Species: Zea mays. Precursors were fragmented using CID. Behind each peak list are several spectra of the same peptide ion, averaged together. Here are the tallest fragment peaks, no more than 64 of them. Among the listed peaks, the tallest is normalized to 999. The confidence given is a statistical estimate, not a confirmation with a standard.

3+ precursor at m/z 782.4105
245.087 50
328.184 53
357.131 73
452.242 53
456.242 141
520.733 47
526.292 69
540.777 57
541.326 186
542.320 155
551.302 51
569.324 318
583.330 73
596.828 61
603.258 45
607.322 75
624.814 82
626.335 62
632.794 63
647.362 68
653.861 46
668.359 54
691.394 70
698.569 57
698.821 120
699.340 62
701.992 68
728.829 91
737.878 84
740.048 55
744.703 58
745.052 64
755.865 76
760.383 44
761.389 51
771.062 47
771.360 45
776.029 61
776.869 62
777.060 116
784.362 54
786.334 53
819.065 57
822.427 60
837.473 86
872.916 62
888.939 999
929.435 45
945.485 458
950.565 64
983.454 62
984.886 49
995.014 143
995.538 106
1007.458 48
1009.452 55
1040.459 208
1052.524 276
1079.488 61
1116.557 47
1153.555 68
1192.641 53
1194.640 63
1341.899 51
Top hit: LQDVLPGIIN[Deamidated]QLGPDNMEHLK (prob. 70%) / LQDVLPGIINQ[Deamidated]LGPDNMEHLK (prob. 30%)
Labelled peaks, taking the likeliest candidate:
328.184	int DVL
456.242	b4
520.733	y9^2+
526.292	y4
541.326	a5
551.302	b5-18
569.324	b5
632.794	y11-17^2+
698.821	y12^2+
744.703	y20^3+
771.360	y6
888.939	y16^2+
945.485	y17^2+
983.454	y8
995.014	y18^2+
1040.459	y9
1052.524	y19^2+
1116.557	y20^2+
1153.555	y10
1192.641	b11